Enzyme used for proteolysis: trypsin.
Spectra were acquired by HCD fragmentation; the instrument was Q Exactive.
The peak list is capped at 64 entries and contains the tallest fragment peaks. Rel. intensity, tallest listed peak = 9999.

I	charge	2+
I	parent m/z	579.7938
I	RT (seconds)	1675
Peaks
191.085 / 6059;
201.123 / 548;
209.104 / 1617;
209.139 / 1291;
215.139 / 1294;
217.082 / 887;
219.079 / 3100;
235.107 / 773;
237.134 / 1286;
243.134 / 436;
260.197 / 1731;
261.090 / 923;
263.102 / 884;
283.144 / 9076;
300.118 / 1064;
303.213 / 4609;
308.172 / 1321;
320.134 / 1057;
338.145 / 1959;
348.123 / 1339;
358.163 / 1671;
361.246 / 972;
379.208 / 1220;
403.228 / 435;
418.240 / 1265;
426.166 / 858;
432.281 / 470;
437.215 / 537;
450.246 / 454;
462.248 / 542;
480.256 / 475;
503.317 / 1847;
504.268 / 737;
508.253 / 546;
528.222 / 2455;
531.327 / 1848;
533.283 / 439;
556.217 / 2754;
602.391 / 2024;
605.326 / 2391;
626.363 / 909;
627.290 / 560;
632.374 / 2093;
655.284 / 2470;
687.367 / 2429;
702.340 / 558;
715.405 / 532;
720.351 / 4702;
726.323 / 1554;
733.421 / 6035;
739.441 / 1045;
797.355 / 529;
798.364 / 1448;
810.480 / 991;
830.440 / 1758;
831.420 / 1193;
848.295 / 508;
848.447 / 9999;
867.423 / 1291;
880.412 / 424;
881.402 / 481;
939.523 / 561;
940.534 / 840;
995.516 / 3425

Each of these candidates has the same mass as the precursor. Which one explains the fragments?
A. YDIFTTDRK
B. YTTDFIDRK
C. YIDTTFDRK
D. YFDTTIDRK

D (YFDTTIDRK).

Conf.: very strong
Fragment ions: y7 (848.447), a2 (283.144), y6 (733.421), y2 (303.213), y8 (995.516), y5 (632.374), y4 (531.327), y7-H2O (830.440), y3 (418.240), y7-NH3 (831.420), b3 (426.166), y6-H2O (715.405)
Likely co-fragmented peptide: SMEAHVAATLK/2 at m/z 579.30, with b2 (219.079), y2 (260.197), b3 (348.123), y3 (361.246), y4 (432.281), y5 (503.317), b5 (556.217), y6 (602.391), b6 (655.284), b7 (726.323), y7 (739.441), b8 (797.355), y8 (810.480), y9 (939.523)